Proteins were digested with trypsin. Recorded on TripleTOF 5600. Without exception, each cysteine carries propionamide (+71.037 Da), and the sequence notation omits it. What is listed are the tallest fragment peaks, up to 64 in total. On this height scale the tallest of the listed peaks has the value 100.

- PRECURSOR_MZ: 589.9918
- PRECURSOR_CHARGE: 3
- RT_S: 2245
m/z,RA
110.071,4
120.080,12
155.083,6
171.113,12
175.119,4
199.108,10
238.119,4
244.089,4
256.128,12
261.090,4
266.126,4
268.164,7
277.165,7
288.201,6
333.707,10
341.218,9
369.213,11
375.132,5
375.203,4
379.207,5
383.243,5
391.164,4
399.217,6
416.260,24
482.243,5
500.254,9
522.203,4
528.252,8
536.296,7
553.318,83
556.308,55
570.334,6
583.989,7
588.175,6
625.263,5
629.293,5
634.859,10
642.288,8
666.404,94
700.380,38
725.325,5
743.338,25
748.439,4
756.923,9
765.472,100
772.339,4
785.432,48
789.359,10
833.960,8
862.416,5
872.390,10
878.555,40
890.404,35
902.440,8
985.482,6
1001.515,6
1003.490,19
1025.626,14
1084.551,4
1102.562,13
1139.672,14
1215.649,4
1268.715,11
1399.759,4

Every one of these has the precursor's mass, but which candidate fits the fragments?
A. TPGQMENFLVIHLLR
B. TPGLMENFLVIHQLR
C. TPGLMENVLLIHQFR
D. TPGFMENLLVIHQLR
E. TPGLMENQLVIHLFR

B: TPGLMENFLVIHQLR. Matched b and y fragment ions: 7 for A, 30 for B, 17 for C, 19 for D and 17 for E.

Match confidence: 0.99
Peak assignments:
- y6, 765.472
- y5, 666.404
- y4, 553.318
- y14+++, 556.308
- y13++, 785.432
- y7, 878.555
- y11++, 700.380
- b8, 890.404
- b7, 743.338
- y3, 416.260
- b9, 1003.490
- y9, 1139.672
- y8, 1025.626
- b10, 1102.562
- a2, 171.113
- imm(F), 120.080
- b3, 256.128
- y10, 1268.715
- b4, 369.213
- y10++, 634.859
- b8-H2O, 872.390
- b2, 199.108
- y5++, 333.707
- y12++, 756.923
- b5, 500.254
- a4, 341.218
- int. PGLME, 528.252
- y14++, 833.960
- int. PGLMEN, 642.288
- y4++, 277.165
- int. PGL, 268.164
- precursor-H2O+++, 583.989
- y4-NH3, 536.296
- y2, 288.201
- b9-H2O, 985.482
- y9++, 570.334
- int. PG, 155.083
- y6++, 383.243
- b5-H2O, 482.243
- b7-H2O, 725.325
- b6, 629.293
- int. MEN, 375.132
- int. IHQ, 379.207
- a8, 862.416
- imm(H), 110.071
- int. ME, 261.090
- y6-NH3, 748.439
- int. HQ, 266.126
- b11, 1215.649
- y1, 175.119
- int. NFL, 375.203
- b3-H2O, 238.119
- b10-H2O, 1084.551
- y11, 1399.759
- int. MENF, 522.203
- int. ENF, 391.164